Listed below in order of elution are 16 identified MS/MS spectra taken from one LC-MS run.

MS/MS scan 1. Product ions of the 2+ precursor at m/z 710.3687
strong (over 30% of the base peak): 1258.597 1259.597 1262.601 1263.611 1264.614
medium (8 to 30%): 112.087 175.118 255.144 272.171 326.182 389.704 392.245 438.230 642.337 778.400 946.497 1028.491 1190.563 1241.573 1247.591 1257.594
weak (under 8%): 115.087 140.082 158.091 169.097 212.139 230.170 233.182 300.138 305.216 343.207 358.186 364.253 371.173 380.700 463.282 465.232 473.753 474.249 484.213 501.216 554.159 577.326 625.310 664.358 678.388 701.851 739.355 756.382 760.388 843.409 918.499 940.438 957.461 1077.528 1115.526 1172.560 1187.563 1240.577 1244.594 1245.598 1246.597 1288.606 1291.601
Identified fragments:
| m/z | ion |
|---|---|
| 175.118 | y1 |
| 272.171 | y2 |
| 343.207 | y3 |
| 474.249 | y4 |
| 642.337 | y6 |
| 756.382 | y7 |
| 843.409 | y8 |
| 957.461 | y9 |
| 1028.491 | y10 |
| 392.245 | b1 |
| 463.282 | b2 |
| 577.326 | b3 |
| 664.358 | b4 |
| 778.400 | b5 |
| 946.497 | b7 |
| 1077.528 | b8 |
| 158.091 | y1-NH3 |
| 255.144 | y2-NH3 |
| 326.182 | y3-NH3 |
| 625.310 | y6-NH3 |
| 739.355 | y7-NH3 |
| 940.438 | y9-NH3 |
| 760.388 | b5-H2O |
| 364.253 | a1 |
| 918.499 | a7 |
| 701.851 | precursor-NH3^2 |
| 300.138 | internal PAM |
| 371.173 | internal PAMA |
| 112.087 | immonium R-NH3 |
| 305.216 | whole tag |
Sequence: (tmtpro)-SANSNPAMAPR
Estimated probability: 0.99
PTMs: a TMTpro tag on the N-terminus
Theoretical neutral mass: 1418.7261 Da
Intensity explained: 35%
Residues the ladder does not order: P6-A7

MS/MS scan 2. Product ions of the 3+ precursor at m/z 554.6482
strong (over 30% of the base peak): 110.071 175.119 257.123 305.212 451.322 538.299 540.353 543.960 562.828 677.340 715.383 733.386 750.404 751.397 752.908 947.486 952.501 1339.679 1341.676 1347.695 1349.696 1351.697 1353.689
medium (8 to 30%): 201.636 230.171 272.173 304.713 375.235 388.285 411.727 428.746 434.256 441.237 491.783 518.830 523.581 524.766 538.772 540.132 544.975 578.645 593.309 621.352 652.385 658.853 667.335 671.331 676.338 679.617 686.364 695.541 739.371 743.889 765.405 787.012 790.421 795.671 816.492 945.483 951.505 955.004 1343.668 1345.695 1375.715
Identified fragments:
| m/z | ion |
|---|---|
| 175.119 | y1 |
| 375.235 | y3 |
| 538.299 | y4 |
| 667.335 | y5 |
| 434.256 | b1 |
| 562.828 | b4^2 |
| 305.212 | whole tag |
Sequence: (tmtpro)-EK(tmtpro)EEYISR
Estimated probability: 0.90
PTMs: a TMTpro tag on the N-terminus and a TMTpro tag on K2
Theoretical neutral mass: 1660.9281 Da
Intensity explained: 14%
Residues the ladder does not order: K2-E3, I6-S7

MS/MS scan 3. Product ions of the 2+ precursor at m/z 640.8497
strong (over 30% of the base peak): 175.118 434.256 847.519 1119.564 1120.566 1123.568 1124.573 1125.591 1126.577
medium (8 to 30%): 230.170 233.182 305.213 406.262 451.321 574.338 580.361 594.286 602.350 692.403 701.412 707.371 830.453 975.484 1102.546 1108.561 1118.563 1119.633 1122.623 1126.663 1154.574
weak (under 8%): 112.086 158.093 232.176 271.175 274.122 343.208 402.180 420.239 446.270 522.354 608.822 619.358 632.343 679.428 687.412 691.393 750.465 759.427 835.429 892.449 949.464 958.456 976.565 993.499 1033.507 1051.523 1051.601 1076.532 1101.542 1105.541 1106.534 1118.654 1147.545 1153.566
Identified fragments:
| m/z | ion |
|---|---|
| 175.118 | y1 |
| 446.270 | y4 |
| 687.412 | y6 |
| 434.256 | b1 |
| 594.286 | b2 |
| 707.371 | b3 |
| 835.429 | b4 |
| 892.449 | b5 |
| 993.499 | b6 |
| 158.093 | y1-NH3 |
| 271.175 | y2-NH3 |
| 975.484 | b6-H2O |
| 406.262 | a1 |
| 632.343 | precursor-NH3^2 |
| 402.180 | internal C(cam)LQ |
| 112.086 | immonium R-NH3 |
| 305.213 | whole tag |
Sequence: (tmtpro)-EC(cam)LQGTIR
Estimated probability: 0.99
PTMs: a TMTpro tag on the N-terminus and carbamidomethylation on C2
Theoretical neutral mass: 1279.6879 Da
Intensity explained: 23%
Residues the ladder does not order: none

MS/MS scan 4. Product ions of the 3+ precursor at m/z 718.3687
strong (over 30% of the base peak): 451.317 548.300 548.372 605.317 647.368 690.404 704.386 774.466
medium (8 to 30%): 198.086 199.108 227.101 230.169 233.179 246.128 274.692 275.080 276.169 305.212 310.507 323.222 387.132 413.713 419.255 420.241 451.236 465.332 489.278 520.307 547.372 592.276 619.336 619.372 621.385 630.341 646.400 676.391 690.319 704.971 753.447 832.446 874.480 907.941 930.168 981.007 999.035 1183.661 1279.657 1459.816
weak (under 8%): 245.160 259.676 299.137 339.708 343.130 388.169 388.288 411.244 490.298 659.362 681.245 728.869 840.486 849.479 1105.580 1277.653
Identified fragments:
| m/z | ion |
|---|---|
| 451.317 | y1 |
| 548.372 | y2 |
| 274.692 | y2^2 |
| 774.466 | y4 |
| 420.241 | b1 |
| 605.317 | b3 |
| 704.386 | b4 |
| 832.446 | b5 |
| 1105.580 | b7 |
| 676.391 | a4 |
| 387.132 | internal C(cam)PE |
| 305.212 | whole tag |
Sequence: (tmtpro)-DGQVQC(cam)LNC(cam)PEPK(tmtpro)
Estimated probability: 0.99
PTMs: a TMTpro tag on the N-terminus, carbamidomethylation on C6, carbamidomethylation on C9 and a TMTpro tag on K13
Theoretical neutral mass: 2152.0902 Da
Intensity explained: 36%
Residues the ladder does not order: G2-Q3, C6-L7, N8-C9, P10-E11

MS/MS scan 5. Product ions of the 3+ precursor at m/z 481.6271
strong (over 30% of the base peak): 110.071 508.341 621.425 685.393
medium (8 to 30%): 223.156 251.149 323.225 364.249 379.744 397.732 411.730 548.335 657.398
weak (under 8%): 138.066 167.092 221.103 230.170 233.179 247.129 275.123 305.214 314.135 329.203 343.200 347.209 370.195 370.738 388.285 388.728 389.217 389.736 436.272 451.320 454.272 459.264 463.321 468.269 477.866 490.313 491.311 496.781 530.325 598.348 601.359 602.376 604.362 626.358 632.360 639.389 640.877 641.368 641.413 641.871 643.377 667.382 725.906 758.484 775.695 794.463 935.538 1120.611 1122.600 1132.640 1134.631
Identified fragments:
| m/z | ion |
|---|---|
| 451.320 | y1 |
| 508.341 | y2 |
| 621.425 | y3 |
| 935.538 | b6 |
| 491.311 | y2-NH3 |
| 305.214 | whole tag |
Sequence: (tmtpro)-LSTDTLGK(tmtpro)
Estimated probability: 0.90
PTMs: a TMTpro tag on the N-terminus and a TMTpro tag on K8
Theoretical neutral mass: 1441.8637 Da
Intensity explained: 23%
Residues the ladder does not order: L1-T5

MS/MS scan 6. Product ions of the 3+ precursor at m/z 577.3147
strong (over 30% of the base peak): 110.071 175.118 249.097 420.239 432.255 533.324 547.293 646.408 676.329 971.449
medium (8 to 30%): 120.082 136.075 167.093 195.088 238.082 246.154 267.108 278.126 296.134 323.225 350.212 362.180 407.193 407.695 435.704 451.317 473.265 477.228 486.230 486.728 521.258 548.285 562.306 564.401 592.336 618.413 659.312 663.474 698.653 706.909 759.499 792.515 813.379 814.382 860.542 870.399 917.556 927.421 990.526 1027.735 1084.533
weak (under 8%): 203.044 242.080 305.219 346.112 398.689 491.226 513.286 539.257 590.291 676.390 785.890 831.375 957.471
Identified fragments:
| m/z | ion |
|---|---|
| 175.118 | y1 |
| 432.255 | y4 |
| 547.293 | y5 |
| 676.329 | y6 |
| 813.379 | y7 |
| 407.193 | y7^2 |
| 870.399 | y8 |
| 435.704 | y8^2 |
| 971.449 | y9 |
| 486.230 | y9^2 |
| 1084.533 | y10 |
| 362.180 | y10^3 |
| 420.239 | b1 |
| 533.324 | b2 |
| 646.408 | b3 |
| 759.499 | b4 |
| 860.542 | b5 |
| 917.556 | b6 |
| 592.336 | b8^2 |
| 398.689 | y7-NH3^2 |
| 477.228 | y9-H2O^2 |
| 618.413 | a3 |
| 167.093 | internal GH-CO |
| 195.088 | internal GH |
| 249.097 | internal HE-H2O |
| 267.108 | internal HE |
| 278.126 | internal TGH-H2O |
| 296.134 | internal TGH |
| 110.071 | immonium H |
| 407.695 | y7^2 M+1 |
Sequence: (tmtpro)-DLLLTGHEDGTVR
Estimated probability: 0.99
PTMs: a TMTpro tag on the N-terminus
Theoretical neutral mass: 1728.9331 Da
Intensity explained: 71%
Residues the ladder does not order: G10-V12

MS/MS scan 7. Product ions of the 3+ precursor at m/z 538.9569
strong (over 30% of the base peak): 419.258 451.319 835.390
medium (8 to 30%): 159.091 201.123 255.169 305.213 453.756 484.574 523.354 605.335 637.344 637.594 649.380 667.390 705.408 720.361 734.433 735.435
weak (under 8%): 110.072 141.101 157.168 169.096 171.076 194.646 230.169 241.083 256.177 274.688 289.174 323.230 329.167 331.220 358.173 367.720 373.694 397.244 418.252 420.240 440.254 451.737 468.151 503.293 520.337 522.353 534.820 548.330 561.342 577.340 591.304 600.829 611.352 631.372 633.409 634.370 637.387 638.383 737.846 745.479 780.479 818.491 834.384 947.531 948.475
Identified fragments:
| m/z | ion |
|---|---|
| 451.319 | y1 |
| 667.390 | y3 |
| 780.479 | y4 |
| 419.258 | b1 |
| 605.335 | b2 |
| 720.361 | b3 |
| 835.390 | b4 |
| 948.475 | b5 |
| 520.337 | y2-H2O |
| 649.380 | y3-H2O |
| 577.340 | a2 |
| 159.091 | immonium W |
| 305.213 | whole tag |
Sequence: (tmtpro)-NWDDIESK(tmtpro)
Estimated probability: 0.99
PTMs: a TMTpro tag on the N-terminus and a TMTpro tag on K8
Theoretical neutral mass: 1613.8546 Da
Intensity explained: 51%
Residues the ladder does not order: E6-S7

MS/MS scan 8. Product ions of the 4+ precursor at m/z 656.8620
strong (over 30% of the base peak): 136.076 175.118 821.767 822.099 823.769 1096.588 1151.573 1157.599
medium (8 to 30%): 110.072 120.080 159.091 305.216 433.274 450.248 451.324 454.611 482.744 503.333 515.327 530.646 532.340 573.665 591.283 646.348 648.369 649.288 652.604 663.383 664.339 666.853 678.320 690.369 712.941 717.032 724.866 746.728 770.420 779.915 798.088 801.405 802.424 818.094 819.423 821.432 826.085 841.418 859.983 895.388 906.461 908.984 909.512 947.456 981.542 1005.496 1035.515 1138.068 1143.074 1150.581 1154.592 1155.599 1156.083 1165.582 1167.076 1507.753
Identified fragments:
| m/z | ion |
|---|---|
| 175.118 | y1 |
| 515.327 | y4 |
| 454.611 | y8^3 |
| 530.646 | y10^3 |
| 859.983 | y11^2 |
| 573.665 | y11^3 |
| 981.542 | y13^2 |
| 1096.588 | y15^2 |
| 433.274 | b1 |
| 532.340 | b2 |
| 663.383 | b3 |
| 906.461 | b5 |
| 1035.515 | b6 |
| 746.728 | b13^3 |
| 908.984 | y12-NH3^2 |
| 646.348 | b3-NH3 |
| 652.604 | precursor-NH3^4 |
| 305.216 | whole tag |
Sequence: (tmtpro)-QVMQDELDRK(tmtpro)EEQVLR
Estimated probability: 0.99
PTMs: a TMTpro tag on the N-terminus and a TMTpro tag on K10
Theoretical neutral mass: 2623.4249 Da
Intensity explained: 29%
Residues the ladder does not order: Q4-D5, L7-D8, R9-E12, V14-L15

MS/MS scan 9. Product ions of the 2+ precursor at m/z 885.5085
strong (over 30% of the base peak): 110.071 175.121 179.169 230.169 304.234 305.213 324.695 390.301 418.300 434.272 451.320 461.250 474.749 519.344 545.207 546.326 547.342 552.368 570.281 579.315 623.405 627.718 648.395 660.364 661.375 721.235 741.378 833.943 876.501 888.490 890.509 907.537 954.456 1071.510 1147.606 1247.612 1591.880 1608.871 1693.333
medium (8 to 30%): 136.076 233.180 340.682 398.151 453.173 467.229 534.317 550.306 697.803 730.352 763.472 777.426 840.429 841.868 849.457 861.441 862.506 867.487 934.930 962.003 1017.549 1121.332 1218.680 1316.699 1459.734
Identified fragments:
| m/z | ion |
|---|---|
| 451.320 | y1 |
| 552.368 | y2 |
| 623.405 | y3 |
| 418.300 | b1 |
| 547.342 | b2 |
| 648.395 | b3 |
| 777.426 | b4 |
| 890.509 | b5 |
| 1147.606 | b7 |
| 862.506 | y5-H2O |
| 390.301 | a1 |
| 519.344 | a2 |
| 876.501 | precursor-H2O^2 |
| 305.213 | whole tag |
Sequence: (tmtpro)-LETELQEATK(tmtpro)
Estimated probability: 0.99
PTMs: a TMTpro tag on the N-terminus and a TMTpro tag on K10
Theoretical neutral mass: 1769.0068 Da
Intensity explained: 32%
Residues the ladder does not order: Q6-E7

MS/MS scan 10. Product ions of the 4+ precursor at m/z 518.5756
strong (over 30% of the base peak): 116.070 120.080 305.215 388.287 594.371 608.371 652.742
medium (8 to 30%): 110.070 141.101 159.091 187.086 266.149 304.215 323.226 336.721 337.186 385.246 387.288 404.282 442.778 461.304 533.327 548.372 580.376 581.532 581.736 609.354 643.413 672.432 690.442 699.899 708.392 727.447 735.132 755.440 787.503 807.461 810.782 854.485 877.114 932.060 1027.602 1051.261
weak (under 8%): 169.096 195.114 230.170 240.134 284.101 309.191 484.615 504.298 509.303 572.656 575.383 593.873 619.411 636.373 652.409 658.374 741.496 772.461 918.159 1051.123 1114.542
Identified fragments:
| m/z | ion |
|---|---|
| 116.070 | y1 |
| 548.372 | y2 |
| 619.411 | y3 |
| 690.442 | y4 |
| 787.503 | y5 |
| 442.778 | y6^2 |
| 404.282 | b1 |
| 461.304 | b2 |
| 608.371 | b3 |
| 755.440 | b4 |
| 594.371 | b5^2 |
| 652.742 | b10^3 |
| 672.432 | y4-H2O |
| 580.376 | a3 |
| 727.447 | a4 |
| 141.101 | internal PA-CO |
| 169.096 | internal PA |
| 195.114 | internal PP |
| 240.134 | internal PAA |
| 266.149 | internal PPA |
| 337.186 | internal PPAA |
| 575.383 | internal AAK(tmtpro) |
| 120.080 | immonium F |
| 305.215 | whole tag |
Sequence: (tmtpro)-VGFFK(tmtpro)PPAAK(tmtpro)P
Estimated probability: 0.99
PTMs: a TMTpro tag on the N-terminus, a TMTpro tag on K5 and a TMTpro tag on K10
Theoretical neutral mass: 2070.2812 Da
Intensity explained: 55%
Residues the ladder does not order: none

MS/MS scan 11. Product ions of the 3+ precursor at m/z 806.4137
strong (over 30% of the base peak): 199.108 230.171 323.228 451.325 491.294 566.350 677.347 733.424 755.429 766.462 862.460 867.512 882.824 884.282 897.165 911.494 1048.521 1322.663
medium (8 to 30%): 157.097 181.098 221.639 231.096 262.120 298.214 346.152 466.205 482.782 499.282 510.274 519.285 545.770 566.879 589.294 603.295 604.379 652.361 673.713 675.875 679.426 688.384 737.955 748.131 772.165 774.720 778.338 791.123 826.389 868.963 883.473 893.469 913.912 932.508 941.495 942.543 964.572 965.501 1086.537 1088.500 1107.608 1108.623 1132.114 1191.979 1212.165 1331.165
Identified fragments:
| m/z | ion |
|---|---|
| 451.325 | y1 |
| 566.350 | y2 |
| 679.426 | y3 |
| 766.462 | y4 |
| 867.512 | y5 |
| 964.572 | y6 |
| 482.782 | y6^2 |
| 1108.623 | y8 |
| 491.294 | b1 |
| 604.379 | b2 |
| 733.424 | b3 |
| 862.460 | b4 |
| 1048.521 | b6 |
Sequence: (tmtpro)-WLEEADSSSGSPTSIDK(tmtpro)
Estimated probability: 0.99
PTMs: a TMTpro tag on the N-terminus and a TMTpro tag on K17
Theoretical neutral mass: 2416.2255 Da
Intensity explained: 30%
Residues the ladder does not order: A5-D6, G10-S11

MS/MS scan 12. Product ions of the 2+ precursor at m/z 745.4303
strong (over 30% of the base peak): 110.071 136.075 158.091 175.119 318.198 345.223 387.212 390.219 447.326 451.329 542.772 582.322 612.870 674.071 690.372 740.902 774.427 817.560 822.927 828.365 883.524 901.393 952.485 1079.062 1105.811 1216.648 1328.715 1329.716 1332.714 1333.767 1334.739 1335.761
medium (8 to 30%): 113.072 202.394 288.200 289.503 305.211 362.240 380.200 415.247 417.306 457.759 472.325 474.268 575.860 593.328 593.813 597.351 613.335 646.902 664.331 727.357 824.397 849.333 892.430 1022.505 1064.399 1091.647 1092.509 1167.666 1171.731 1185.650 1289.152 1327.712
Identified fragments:
| m/z | ion |
|---|---|
| 175.119 | y1 |
| 288.200 | y2 |
| 345.223 | y3 |
| 474.268 | y4 |
| 387.212 | y7^2 |
| 362.240 | b1 |
| 158.091 | y1-NH3 |
| 447.326 | a2 |
Sequence: (tmtpro)-GILEGELEGIR
Estimated probability: 0.90
PTMs: a TMTpro tag on the N-terminus
Theoretical neutral mass: 1488.8472 Da
Intensity explained: 12%
Residues the ladder does not order: I2-E4, G5-L7

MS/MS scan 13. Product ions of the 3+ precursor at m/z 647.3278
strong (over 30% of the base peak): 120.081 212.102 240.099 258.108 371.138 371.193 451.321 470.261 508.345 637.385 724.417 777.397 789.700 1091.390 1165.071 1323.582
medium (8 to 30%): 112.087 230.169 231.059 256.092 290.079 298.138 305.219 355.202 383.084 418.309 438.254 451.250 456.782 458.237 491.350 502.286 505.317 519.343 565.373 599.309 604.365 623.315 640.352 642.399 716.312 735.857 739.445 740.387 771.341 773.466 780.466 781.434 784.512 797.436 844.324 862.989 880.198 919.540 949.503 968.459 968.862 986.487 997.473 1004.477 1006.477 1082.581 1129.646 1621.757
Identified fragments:
| m/z | ion |
|---|---|
| 451.321 | y1 |
| 508.345 | y2 |
| 637.385 | y3 |
| 724.417 | y4 |
| 1082.581 | y7 |
| 735.857 | y10^2 |
| 258.108 | b2 |
| 371.193 | b3 |
| 470.261 | b4 |
| 599.309 | b5 |
| 240.099 | b2-H2O |
| 458.237 | internal VPNF |
| 120.081 | immonium F |
Sequence: (ac)-SQLVEC(cam)VPNFSEGK(tmtpro)
Estimated probability: 0.99
PTMs: acetylation on the N-terminus, carbamidomethylation on C6 and a TMTpro tag on K14
Theoretical neutral mass: 1938.9682 Da
Intensity explained: 33%
Residues the ladder does not order: S1-Q2, C6-V7, P8-F10

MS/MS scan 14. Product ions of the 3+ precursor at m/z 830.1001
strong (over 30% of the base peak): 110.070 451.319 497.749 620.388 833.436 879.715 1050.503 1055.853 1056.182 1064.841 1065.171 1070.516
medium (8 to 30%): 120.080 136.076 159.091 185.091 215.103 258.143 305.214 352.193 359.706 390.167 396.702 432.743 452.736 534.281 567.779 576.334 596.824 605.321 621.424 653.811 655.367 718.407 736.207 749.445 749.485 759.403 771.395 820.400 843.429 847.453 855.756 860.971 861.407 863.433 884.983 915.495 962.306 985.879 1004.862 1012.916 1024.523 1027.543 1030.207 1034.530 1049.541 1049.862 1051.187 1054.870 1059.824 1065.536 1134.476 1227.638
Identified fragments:
| m/z | ion |
|---|---|
| 451.319 | y1 |
| 621.424 | y3 |
| 749.485 | y4 |
| 534.281 | b2 |
| 605.321 | b3 |
| 718.407 | b4 |
| 847.453 | b5 |
| 159.091 | immonium W |
| 305.214 | whole tag |
Sequence: (tmtpro)-NDALEM(ox)VEETTWQGLK(tmtpro)
Estimated probability: 0.90
PTMs: a TMTpro tag on the N-terminus, oxidation on M6 and a TMTpro tag on K16
Theoretical neutral mass: 2487.2812 Da
Intensity explained: 16%
Residues the ladder does not order: N1-D2, M6-W12, G14-L15

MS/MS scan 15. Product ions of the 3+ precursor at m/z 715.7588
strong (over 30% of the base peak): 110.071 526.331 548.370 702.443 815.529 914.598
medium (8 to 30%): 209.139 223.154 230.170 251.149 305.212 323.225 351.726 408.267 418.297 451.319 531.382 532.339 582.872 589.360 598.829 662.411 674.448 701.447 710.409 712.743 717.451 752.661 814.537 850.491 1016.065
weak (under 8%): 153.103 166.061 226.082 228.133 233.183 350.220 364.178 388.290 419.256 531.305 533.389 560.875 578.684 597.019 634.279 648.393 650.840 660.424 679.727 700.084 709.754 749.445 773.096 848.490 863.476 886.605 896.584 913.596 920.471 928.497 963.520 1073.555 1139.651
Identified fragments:
| m/z | ion |
|---|---|
| 451.319 | y1 |
| 548.370 | y2 |
| 662.411 | y3 |
| 749.445 | y4 |
| 850.491 | y5 |
| 419.256 | b1 |
| 532.339 | b2 |
| 589.360 | b3 |
| 702.443 | b4 |
| 815.529 | b5 |
| 914.598 | b6 |
| 526.331 | b7^2 |
| 582.872 | b8^2 |
| 648.393 | b9^2 |
| 963.520 | y6-H2O |
| 896.584 | b6-H2O |
| 674.448 | a4 |
| 886.605 | a6 |
| 709.754 | precursor-H2O^3 |
| 223.154 | internal HL-CO |
| 251.149 | internal HL |
| 350.220 | internal LVH |
| 110.071 | immonium H |
| 305.212 | whole tag |
Sequence: (tmtpro)-NLGLLVHLMTSNPK(tmtpro)
Estimated probability: 0.99
PTMs: a TMTpro tag on the N-terminus and a TMTpro tag on K14
Theoretical neutral mass: 2144.2637 Da
Intensity explained: 64%
Residues the ladder does not order: none

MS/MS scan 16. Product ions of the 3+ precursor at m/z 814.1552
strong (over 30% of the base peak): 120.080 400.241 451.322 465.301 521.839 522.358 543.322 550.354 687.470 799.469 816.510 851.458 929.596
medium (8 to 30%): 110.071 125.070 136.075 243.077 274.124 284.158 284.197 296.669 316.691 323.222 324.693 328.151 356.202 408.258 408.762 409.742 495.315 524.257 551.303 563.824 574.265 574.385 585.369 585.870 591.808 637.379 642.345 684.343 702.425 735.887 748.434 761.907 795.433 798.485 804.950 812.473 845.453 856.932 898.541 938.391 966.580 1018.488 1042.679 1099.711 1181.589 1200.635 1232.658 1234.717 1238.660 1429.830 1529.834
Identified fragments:
| m/z | ion |
|---|---|
| 451.322 | y1 |
| 702.425 | y4 |
| 799.469 | y5 |
| 400.241 | y5^2 |
| 898.541 | y6 |
| 574.385 | b3 |
| 687.470 | b4 |
| 816.510 | b5 |
| 929.596 | b6 |
| 1042.679 | b7 |
| 1099.711 | b8 |
| 1429.830 | b11 |
| 284.197 | internal AVL |
| 110.071 | immonium H |
Sequence: (tmtpro)-VAVLEILGAVC(cam)LVPGGHK(tmtpro)
Estimated probability: 0.99
PTMs: a TMTpro tag on the N-terminus, carbamidomethylation on C11 and a TMTpro tag on K18
Theoretical neutral mass: 2439.4533 Da
Intensity explained: 33%
Residues the ladder does not order: V1-V3, A9-C11, G15-H17

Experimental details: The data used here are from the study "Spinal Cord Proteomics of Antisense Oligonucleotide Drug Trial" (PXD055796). Species sampled: Homo sapiens. Post-mortem spinal cord tissue from C9orf72 ALS patients treated with the antisense oligonucleotide BIIB078, untreated C9orf72 ALS cases and controls was profiled by global proteomics to assess target engagement and proteome changes. Samples were TMT-multiplexed in two batches, each fractionated offline by high-pH reversed-phase chromatography. Sample details: run type: fraction series; material: spinal cord tissue; extract: high-pH reversed-phase peptide fraction; fraction: 62. The protease used was trypsin. Instrument used: Orbitrap Astral. Fragmentation used: HCD.